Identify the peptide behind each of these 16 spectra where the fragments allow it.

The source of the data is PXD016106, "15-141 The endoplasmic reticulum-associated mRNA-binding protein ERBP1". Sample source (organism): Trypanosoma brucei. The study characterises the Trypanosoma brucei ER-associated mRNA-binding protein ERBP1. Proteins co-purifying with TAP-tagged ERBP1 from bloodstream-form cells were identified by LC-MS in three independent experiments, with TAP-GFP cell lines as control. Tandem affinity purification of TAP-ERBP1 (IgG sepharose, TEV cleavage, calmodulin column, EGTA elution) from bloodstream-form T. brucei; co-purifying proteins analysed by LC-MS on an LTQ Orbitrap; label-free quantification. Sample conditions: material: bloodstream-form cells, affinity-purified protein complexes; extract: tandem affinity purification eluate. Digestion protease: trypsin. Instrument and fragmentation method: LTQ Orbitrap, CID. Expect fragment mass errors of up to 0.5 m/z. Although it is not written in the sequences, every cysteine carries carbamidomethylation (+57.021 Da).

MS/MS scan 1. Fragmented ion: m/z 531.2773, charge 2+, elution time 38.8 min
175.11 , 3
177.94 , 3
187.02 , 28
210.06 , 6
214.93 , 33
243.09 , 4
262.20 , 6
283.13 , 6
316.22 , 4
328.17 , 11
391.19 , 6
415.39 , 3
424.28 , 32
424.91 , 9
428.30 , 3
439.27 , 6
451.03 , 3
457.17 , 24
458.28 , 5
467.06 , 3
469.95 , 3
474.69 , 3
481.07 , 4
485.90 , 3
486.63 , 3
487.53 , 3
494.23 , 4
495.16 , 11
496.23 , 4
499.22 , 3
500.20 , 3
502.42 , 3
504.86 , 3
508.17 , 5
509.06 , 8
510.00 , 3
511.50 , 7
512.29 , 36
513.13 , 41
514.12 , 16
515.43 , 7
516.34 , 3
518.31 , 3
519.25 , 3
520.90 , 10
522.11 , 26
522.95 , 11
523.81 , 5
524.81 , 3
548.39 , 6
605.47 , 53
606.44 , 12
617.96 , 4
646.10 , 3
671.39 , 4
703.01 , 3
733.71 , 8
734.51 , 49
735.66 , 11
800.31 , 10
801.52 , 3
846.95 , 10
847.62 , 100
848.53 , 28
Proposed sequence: DVELGTKDGK
P(correct): 70%
Lower-ranked matches: DVLEGTKDGK - 20%
Two adjacent residues could be the other way round.
Peak identities, assuming the first:
548.39 y5
605.47 y6
847.62 y8
424.28 y8++
214.93 b2
457.17 b4
439.27 b4-H2O
316.22 a3
187.02 a2 or y2-NH3
522.11 p-H2O++
458.28 b4 isotope
606.44 y6 isotope
848.53 y8 isotope

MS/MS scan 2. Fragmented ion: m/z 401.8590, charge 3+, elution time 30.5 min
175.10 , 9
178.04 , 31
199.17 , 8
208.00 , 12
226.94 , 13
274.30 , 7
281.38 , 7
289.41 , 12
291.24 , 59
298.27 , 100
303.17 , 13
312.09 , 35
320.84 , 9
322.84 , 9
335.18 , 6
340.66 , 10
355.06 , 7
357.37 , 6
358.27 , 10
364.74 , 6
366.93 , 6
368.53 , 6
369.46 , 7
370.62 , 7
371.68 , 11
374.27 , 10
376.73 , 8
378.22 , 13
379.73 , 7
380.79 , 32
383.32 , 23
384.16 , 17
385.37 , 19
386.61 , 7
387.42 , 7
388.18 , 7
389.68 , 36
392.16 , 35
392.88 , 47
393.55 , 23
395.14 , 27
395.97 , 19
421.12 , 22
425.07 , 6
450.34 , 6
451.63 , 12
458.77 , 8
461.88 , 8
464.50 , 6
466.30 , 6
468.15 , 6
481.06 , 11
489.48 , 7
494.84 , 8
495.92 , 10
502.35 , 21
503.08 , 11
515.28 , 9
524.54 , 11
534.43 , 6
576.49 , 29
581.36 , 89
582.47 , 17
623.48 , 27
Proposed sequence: SLHDAVCM[+15.9949]VR
P(correct): 99%
Lower-ranked matches: none close
Calculated monoisotopic mass: 1202.5536 Da | Error: +1.3 ppm | From protein: T-complex protein 1 subunit epsilon (Tb11.01.5860, Q382B2)
Peak identities:
175.10 y1
274.30 y2
421.12 y3
581.36 y4
291.24 y4++
340.66 y5++
502.35 y8++
623.48 b6
312.09 b6++
392.16 b7++
515.28 b9++
582.47 y4 isotope

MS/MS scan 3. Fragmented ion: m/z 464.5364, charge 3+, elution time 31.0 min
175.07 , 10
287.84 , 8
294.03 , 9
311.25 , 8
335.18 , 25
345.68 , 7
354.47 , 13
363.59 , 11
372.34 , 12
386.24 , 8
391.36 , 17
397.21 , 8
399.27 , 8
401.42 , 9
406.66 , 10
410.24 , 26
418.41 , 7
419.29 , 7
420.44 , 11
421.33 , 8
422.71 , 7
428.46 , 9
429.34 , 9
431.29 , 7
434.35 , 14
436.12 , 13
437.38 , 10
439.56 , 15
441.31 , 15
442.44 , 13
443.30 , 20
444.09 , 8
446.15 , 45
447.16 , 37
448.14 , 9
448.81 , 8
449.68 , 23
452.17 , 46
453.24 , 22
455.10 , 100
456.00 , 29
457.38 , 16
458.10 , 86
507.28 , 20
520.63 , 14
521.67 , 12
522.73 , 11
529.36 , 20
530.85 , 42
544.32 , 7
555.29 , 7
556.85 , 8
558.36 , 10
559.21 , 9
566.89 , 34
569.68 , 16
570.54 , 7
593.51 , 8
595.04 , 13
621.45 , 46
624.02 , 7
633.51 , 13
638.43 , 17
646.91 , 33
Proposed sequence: VCNHFLNGDCR
P(correct): 99%
Lower-ranked matches: none close
Calculated monoisotopic mass: 1390.5870 Da | Error: +0.2 ppm | From protein: C3H1-type domain-containing protein (Tb11.46.0009, Q386W1)
Peak identities:
175.07 y1
335.18 y2
507.28 y4
621.45 y5
311.25 y5++
441.31 y7++
566.89 y9++
646.91 y10++
386.24 b6++
443.30 b7++
529.36 b9++

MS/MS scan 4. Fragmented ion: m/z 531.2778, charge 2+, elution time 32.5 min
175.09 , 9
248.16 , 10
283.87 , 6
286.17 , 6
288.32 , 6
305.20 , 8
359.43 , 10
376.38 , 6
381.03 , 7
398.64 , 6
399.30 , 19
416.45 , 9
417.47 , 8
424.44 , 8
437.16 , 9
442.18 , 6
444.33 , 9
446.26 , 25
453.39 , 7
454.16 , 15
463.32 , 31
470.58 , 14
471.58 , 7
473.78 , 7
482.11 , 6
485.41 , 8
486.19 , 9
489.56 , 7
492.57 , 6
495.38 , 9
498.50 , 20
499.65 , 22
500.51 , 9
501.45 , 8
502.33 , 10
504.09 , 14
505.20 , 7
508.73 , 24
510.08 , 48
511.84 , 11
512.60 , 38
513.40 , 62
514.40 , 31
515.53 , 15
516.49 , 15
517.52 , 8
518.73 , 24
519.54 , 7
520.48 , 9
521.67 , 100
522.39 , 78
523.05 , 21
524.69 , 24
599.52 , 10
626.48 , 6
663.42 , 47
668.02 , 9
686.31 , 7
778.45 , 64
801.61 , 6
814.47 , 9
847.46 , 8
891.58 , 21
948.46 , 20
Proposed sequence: LGLDEASQTK
P(correct): 99%
Lower-ranked matches: none close
Calculated monoisotopic mass: 1060.5401 Da | Error: +0.9 ppm | From protein: NAD-specific glutamate dehydrogenase (Tb09.160.4310, Q38EX6)
Peak identities:
248.16 y2
376.38 y3
463.32 y4
663.42 y6
778.45 y7
891.58 y8
948.46 y9
399.30 b4
599.52 b6
686.31 b7
814.47 b8
446.26 y4-NH3 or y8++
522.39 p-H2O++

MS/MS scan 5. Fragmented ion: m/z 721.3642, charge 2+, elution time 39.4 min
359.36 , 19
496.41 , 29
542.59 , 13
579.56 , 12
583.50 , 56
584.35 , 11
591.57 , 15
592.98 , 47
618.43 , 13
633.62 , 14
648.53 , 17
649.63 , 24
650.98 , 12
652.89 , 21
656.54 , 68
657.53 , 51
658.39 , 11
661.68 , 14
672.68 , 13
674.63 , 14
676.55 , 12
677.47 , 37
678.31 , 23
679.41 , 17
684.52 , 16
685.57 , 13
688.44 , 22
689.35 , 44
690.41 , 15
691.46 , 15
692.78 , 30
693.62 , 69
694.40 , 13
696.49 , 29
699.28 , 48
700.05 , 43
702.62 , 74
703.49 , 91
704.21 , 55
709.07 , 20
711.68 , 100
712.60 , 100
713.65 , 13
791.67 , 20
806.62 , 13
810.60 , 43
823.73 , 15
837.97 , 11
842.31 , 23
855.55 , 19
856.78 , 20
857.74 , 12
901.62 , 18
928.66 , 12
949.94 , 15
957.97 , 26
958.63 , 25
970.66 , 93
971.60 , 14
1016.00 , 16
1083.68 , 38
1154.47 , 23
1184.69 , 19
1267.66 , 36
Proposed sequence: GAETLCNLSHALR
P(correct): 99%
Lower-ranked matches: none close
Calculated monoisotopic mass: 1440.7143 Da | Error: -0.3 ppm
Peak identities:
496.41 y4
583.50 y5
696.49 y6
810.60 y7
970.66 y8
1083.68 y9
1184.69 y10
592.98 y10++
1267.66 b12
359.36 y3 or b4
542.59 y9++ or b10++
584.35 y5 isotope
971.60 y8 isotope

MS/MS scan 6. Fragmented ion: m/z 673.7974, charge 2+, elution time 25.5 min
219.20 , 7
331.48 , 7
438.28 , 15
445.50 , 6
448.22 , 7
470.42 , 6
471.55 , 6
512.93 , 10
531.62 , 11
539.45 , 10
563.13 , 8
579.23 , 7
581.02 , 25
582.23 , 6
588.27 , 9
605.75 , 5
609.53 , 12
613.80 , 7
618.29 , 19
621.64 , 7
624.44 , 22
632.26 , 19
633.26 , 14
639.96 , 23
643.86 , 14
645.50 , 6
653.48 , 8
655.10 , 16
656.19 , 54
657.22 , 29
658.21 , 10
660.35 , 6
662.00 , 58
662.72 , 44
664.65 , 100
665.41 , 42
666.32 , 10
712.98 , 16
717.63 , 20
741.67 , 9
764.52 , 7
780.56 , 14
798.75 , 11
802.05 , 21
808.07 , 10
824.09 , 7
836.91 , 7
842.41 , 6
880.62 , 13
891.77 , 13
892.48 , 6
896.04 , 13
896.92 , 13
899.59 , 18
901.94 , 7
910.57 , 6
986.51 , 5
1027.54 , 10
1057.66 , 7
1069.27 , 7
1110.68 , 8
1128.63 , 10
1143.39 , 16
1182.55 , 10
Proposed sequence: AM[+15.9949]TQDSSTAFSGK
P(correct): 99%
Lower-ranked matches: none close
Calculated monoisotopic mass: 1345.5820 Da | Error: -1.3 ppm | From protein: Signal recognition particle 54 kDa protein (Tb11.02.3070, Q385M8)
Peak identities:
438.28 y4
899.59 y9
1027.54 y10
1128.63 y11
219.20 b2
448.22 b4
563.13 b5
1143.39 b11
632.26 b6-H2O
892.48 b9-NH3
1182.55 b12-H2O
664.65 p-H2O++

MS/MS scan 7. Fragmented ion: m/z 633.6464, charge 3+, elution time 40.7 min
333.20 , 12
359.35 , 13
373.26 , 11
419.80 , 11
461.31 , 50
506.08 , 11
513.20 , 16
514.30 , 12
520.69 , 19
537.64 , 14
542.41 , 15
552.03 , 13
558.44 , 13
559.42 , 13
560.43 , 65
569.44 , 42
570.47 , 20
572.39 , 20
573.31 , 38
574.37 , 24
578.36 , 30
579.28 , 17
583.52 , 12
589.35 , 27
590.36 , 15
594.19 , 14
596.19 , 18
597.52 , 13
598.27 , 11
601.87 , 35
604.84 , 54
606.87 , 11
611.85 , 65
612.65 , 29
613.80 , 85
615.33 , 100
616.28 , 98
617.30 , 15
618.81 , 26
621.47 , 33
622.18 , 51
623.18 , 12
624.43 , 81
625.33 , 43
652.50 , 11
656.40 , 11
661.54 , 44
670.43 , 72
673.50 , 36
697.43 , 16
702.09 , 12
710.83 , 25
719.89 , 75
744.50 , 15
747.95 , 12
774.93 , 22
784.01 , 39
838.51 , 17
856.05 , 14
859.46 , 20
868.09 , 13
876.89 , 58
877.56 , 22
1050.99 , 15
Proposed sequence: STGSHLSPASDDALVQWK
P(correct): 99%
Lower-ranked matches: none close
Calculated monoisotopic mass: 1897.9170 Da | Error: +0.2 ppm | From protein: Transcription elongation factor S-II, putative (28H13.140, Q586X9)
Peak identities:
461.31 y3
560.43 y4
673.50 y5
744.50 y6
859.46 y7
615.33 y11++
856.05 y16++
583.52 b6
838.51 b9
419.80 b9++
520.69 b11++
578.36 b12++
613.80 b13++
719.89 b15++
876.89 b17++
542.41 y4-H2O
661.54 b14-H2O++
333.20 y2 or b4
604.84 y17+++ or b13-H2O++
670.43 b7 or b14++
784.01 y14++ or b16++

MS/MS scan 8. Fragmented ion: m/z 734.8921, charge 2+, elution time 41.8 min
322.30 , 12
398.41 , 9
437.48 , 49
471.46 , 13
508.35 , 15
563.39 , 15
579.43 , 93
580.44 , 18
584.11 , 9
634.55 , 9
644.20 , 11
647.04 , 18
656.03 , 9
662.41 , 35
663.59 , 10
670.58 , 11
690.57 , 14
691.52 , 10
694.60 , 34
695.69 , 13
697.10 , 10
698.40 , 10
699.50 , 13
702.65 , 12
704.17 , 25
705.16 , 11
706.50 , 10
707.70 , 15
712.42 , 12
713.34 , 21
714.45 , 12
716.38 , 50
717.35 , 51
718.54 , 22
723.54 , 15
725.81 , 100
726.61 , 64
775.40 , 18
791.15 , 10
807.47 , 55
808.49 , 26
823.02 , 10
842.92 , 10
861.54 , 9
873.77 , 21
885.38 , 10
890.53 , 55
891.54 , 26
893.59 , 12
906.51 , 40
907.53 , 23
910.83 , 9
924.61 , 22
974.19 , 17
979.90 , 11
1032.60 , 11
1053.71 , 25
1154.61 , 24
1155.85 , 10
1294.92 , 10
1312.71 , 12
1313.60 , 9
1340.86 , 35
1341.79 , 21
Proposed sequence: KGETFVIDAAYVR
P(correct): 99%
Lower-ranked matches: none close
Calculated monoisotopic mass: 1467.7722 Da | Error: -1.7 ppm | From protein: ATP-dependent protease ATPase subunit HslU1 (HslU1, Q57VB1)
Peak identities:
437.48 y3
508.35 y4
579.43 y5
694.60 y6
807.47 y7
906.51 y8
1053.71 y9
1154.61 y10
1340.86 y12
563.39 b5
662.41 b6
775.40 b7
890.53 b8
1032.60 b10
1294.92 b12
398.41 b4-H2O
725.81 p-H2O++
580.44 y5 isotope
663.59 b6 isotope
695.69 y6 isotope
808.49 y7 isotope
891.54 b8 isotope
907.53 y8 isotope
1341.79 y12 isotope

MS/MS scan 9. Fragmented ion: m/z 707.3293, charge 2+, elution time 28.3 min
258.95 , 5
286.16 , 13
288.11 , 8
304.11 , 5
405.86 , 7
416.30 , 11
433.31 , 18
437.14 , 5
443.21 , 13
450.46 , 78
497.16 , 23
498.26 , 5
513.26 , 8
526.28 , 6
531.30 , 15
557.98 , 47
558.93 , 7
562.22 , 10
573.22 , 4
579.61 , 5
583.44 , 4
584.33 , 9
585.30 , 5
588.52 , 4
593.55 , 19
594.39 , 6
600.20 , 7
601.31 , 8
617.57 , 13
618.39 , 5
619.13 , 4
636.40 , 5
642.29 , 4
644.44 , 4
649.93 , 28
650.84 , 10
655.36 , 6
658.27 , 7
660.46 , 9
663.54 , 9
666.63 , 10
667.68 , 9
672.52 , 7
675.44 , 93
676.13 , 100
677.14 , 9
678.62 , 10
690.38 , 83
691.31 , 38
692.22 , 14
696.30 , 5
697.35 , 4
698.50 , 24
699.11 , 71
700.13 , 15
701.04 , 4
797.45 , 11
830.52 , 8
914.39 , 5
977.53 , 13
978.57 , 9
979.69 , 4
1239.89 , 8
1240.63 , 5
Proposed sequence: DLAHM[+15.9949]NVNQAER
P(correct): 99%
Lower-ranked matches: none close
Calculated monoisotopic mass: 1412.6467 Da | Error: -1.8 ppm | From protein: Uncharacterized protein (Tb06.30P15.340, Q586I0)
Peak identities:
304.11 y2
617.57 y5
830.52 y7
977.53 y8
557.98 y9++
593.55 y10++
649.93 y11++
437.14 b4
584.33 b5
797.45 b7
286.16 y2-H2O
618.39 y5 isotope
978.57 y8 isotope

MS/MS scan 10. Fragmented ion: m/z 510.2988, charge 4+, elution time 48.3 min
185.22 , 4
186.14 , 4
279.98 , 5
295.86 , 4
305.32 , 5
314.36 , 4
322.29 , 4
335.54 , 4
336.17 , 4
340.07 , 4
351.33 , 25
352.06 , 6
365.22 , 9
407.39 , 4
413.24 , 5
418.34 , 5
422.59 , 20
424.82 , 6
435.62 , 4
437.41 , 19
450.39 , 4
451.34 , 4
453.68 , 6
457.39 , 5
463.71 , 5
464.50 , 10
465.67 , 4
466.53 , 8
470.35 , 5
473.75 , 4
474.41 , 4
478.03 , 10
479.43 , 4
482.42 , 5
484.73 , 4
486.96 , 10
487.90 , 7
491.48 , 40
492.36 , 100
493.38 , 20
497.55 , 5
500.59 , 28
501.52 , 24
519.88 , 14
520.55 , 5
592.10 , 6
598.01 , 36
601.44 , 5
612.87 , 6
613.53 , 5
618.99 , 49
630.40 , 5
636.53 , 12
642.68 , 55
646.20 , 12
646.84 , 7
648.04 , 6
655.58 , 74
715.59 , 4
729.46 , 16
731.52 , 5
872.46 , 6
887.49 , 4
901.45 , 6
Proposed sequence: IAKLFGVDGVVDHGITVGLK
P(correct): 90%
Lower-ranked matches: none close
Calculated monoisotopic mass: 2037.1623 Da | Error: +1.9 ppm | From protein: Uncharacterized protein (Tb10.61.3130, Q388M0)
Peak identities:
519.88 y10++
598.01 y12++
655.58 y13++
437.41 y13+++
618.99 y18+++
642.68 y19+++
185.22 b2
729.46 b7
365.22 b7++
422.59 b8++
901.45 b9
636.53 y19-H2O+++

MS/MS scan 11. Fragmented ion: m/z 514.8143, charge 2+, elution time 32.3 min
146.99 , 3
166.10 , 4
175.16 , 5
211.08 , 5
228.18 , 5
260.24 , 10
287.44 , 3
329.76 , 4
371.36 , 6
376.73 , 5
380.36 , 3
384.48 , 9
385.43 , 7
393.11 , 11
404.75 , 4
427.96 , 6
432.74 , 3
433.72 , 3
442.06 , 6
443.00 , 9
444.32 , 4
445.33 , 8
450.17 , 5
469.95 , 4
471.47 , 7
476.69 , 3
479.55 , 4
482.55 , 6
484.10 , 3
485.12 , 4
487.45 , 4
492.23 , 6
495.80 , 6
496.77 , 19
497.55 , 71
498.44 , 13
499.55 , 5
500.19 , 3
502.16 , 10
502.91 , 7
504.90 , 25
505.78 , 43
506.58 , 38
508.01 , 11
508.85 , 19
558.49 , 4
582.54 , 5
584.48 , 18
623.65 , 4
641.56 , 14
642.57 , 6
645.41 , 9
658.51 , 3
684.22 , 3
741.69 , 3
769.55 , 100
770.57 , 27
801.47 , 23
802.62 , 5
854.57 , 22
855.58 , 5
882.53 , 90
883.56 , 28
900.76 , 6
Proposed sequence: ARGVSLGQIK
P(correct): 99%
Lower-ranked matches: none close
Calculated monoisotopic mass: 1027.6138 Da | Error: +0.2 ppm | From protein: Kinesin-like protein (Tb10.61.1750, Q388B7)
Peak identities:
260.24 y2
445.33 y4
558.49 y5
645.41 y6
801.47 y8
228.18 b2
384.48 b4
471.47 b5
584.48 b6
641.56 b7
769.55 b8
882.53 b9
371.36 y3-NH3
211.08 b2-NH3
854.57 a9
505.78 p-H2O++
642.57 b7 isotope
770.57 b8 isotope
802.62 y8 isotope
883.56 b9 isotope

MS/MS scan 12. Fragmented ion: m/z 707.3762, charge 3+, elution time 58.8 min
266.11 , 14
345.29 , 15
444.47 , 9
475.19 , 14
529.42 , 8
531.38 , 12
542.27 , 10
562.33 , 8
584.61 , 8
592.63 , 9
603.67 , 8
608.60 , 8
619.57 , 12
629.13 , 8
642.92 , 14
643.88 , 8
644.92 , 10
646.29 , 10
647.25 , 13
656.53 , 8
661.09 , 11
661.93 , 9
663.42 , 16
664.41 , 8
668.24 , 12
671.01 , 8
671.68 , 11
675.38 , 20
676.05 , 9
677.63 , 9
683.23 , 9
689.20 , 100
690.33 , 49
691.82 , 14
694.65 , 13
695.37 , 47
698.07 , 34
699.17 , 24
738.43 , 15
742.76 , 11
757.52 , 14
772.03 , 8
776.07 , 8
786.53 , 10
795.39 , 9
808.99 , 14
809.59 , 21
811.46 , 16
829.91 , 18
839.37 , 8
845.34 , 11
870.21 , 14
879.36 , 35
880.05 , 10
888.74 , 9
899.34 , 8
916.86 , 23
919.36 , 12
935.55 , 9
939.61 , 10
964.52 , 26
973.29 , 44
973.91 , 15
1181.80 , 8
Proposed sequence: ELAQQVAAQFVM[+15.9949]LGSSVGLR
P(correct): 90%
Lower-ranked matches: none close
Calculated monoisotopic mass: 2119.1096 Da | Error: -1.3 ppm | From protein: Probable eukaryotic initiation factor 4A (Tb10.70.0540, Q38AX7)
Peak identities:
345.29 y3
444.47 y4
531.38 y5
675.38 y7
935.55 y9
1181.80 y11
776.07 y15++
811.46 b8
795.39 b15++
839.37 b16++
888.74 b17++
916.86 b18++
973.29 b19++
584.61 b11-H2O++
786.53 b15-H2O++
879.36 b17-H2O++
964.52 b19-H2O++
939.61 y18++ or b9

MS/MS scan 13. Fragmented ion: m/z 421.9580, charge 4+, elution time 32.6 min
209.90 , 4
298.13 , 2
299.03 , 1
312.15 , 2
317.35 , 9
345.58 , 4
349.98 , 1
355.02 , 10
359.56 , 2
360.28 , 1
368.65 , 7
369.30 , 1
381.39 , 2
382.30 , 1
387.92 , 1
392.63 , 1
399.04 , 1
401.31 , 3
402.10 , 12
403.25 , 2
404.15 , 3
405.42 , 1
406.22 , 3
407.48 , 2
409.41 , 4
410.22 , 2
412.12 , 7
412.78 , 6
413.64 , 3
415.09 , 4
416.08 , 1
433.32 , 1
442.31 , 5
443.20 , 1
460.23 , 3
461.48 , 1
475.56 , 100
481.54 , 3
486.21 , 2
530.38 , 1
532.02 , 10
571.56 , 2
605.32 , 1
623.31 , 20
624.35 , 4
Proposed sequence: DKTDYIM[+15.9949]YNPRPR
P(correct): 98%
Lower-ranked matches: none close
Calculated monoisotopic mass: 1683.8039 Da | Error: -0.6 ppm | From protein: ATP-dependent 6-phosphofructokinase (pfk, O15648)
Peak identities:
402.10 y6++
475.56 y7++
532.02 y8++
355.02 y8+++
460.23 b4
623.31 b5
368.65 b6++
317.35 y7+++ or a3
624.35 b5 isotope

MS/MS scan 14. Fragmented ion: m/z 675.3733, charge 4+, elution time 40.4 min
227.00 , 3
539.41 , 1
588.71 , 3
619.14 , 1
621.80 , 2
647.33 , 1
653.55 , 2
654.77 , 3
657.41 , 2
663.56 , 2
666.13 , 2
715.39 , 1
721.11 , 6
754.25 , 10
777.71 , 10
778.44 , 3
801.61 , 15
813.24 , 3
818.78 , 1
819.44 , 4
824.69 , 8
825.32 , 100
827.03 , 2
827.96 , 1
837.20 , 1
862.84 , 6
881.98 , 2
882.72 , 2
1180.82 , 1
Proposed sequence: ILAAAVQAVVPGGDKKPSTLSSSSSATR
P(correct): 90%
Lower-ranked matches: none close
Calculated monoisotopic mass: 2697.4661 Da | Error: -0.7 ppm | From protein: Uncharacterized protein (Tb10.61.3130, Q388M0)
Peak identities:
777.71 y24+++
862.84 y27+++
227.00 b2
819.44 b9-H2O

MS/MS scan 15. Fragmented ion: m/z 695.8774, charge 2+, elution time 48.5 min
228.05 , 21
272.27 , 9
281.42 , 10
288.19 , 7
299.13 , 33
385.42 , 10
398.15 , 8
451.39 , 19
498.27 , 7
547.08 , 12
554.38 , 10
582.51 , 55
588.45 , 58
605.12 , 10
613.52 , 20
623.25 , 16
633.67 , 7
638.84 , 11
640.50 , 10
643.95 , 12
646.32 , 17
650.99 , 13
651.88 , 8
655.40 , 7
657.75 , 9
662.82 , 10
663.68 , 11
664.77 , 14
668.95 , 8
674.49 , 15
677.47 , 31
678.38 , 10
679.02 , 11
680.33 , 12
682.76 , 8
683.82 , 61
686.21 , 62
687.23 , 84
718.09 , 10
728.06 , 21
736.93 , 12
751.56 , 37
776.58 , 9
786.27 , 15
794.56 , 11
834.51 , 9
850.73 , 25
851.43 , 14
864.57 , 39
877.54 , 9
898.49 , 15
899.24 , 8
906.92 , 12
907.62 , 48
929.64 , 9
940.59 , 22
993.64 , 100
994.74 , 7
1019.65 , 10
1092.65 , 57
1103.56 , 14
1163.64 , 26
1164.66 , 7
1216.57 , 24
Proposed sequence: NLAVELYHYLR
P(correct): 99%
Lower-ranked matches: none close
Calculated monoisotopic mass: 1389.7405 Da | Error: -0.2 ppm | From protein: Probable eukaryotic initiation factor 4A (Tb09.211.3510, Q38DF6)
Peak identities:
288.19 y2
451.39 y3
588.45 y4
751.56 y5
864.57 y6
993.64 y7
1092.65 y8
547.08 y8++
1163.64 y9
582.51 y9++
299.13 b3
398.15 b4
640.50 b6
940.59 b8
1103.56 b9
687.23 p-H2O++
994.74 y7 isotope
1164.66 y9 isotope

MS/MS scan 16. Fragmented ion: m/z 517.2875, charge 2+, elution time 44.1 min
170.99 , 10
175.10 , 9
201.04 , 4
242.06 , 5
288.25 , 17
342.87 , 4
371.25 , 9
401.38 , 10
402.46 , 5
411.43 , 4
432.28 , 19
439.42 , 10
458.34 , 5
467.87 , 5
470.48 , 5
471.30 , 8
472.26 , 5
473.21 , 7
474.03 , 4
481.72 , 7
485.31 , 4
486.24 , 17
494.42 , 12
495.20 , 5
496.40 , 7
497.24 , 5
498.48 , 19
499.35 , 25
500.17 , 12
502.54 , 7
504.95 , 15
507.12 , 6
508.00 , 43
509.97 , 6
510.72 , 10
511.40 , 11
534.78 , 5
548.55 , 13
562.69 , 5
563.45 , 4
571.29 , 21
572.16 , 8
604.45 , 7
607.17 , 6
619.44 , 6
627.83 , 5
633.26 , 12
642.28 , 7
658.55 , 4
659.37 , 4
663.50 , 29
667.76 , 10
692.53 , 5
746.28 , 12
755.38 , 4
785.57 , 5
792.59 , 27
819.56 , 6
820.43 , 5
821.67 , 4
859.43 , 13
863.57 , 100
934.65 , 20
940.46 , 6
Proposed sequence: VAAEDFILR
P(correct): 99%
Lower-ranked matches: none close
Calculated monoisotopic mass: 1032.5604 Da | Error: +0.1 ppm | From protein: Mitochondrial RNA binding complex 1 subunit (Tb03.30P12.70, Q57ZF2)
Peak identities:
175.10 y1
288.25 y2
401.38 y3
548.55 y4
663.50 y5
792.59 y6
863.57 y7
432.28 y7++
934.65 y8
170.99 b2
242.06 b3
371.25 b4
486.24 b5
633.26 b6
746.28 b7
859.43 b8
508.00 p-H2O++